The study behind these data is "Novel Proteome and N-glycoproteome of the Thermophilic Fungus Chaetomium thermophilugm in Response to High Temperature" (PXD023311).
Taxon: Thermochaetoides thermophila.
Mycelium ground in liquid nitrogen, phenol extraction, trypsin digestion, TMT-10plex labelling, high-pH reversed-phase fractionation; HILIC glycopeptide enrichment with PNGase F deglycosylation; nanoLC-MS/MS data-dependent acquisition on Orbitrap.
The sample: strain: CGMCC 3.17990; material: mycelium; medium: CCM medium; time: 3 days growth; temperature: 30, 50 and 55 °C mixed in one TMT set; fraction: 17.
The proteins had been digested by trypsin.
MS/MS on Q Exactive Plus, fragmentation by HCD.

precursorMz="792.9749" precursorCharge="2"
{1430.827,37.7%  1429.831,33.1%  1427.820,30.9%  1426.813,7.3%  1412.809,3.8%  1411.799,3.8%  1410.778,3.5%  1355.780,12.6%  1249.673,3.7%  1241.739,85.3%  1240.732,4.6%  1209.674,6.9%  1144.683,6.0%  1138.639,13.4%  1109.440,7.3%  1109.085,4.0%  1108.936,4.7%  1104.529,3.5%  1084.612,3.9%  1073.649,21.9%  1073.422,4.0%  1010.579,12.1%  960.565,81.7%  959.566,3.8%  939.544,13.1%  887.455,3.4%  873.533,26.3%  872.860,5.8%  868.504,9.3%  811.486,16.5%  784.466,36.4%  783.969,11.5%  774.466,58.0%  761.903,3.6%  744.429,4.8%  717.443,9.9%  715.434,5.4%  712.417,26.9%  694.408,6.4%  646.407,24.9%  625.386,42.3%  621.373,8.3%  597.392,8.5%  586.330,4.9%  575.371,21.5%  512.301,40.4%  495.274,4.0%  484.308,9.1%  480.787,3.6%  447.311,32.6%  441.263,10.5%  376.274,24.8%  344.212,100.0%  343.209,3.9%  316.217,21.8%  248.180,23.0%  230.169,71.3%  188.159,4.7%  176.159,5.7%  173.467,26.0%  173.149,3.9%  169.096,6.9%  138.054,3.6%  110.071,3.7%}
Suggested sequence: [TMT6plex]-NPAISVGAAQAK[TMT6plex]
Probability: 99%
Calculated mass: 1583.9401 Da; Precursor mass error: -3.1 ppm; Intensity explained: 76%; Backbone bonds with an ion: 11 of 11; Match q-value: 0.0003; Protein match: chitin synthase (CTHT_0030070, G0S3N9); Residues: 496-507; Order not shown by the fragments: none
Explained peaks:
ion	m/z
internal PA	169.096
cleaved tag	230.169
a1	316.217
b1	344.212
y1	376.274
b2	441.263
y2	447.311
y8++	480.787
a3	484.308
b3-NH3	495.274
b3	512.301
y3	575.371
a4	597.392
y11++	621.373
b4	625.386
y4	646.407
b5-H2O	694.408
b5	712.417
y5	717.443
y6	774.466
precursor-H2O++	783.969
precursor-NH3++	784.466
b6	811.486
b7	868.504
y7	873.533
b8	939.544
y8	960.565
b9	1010.579
y9	1073.649
b10	1138.639
y10	1144.683
b11	1209.674
y11	1241.739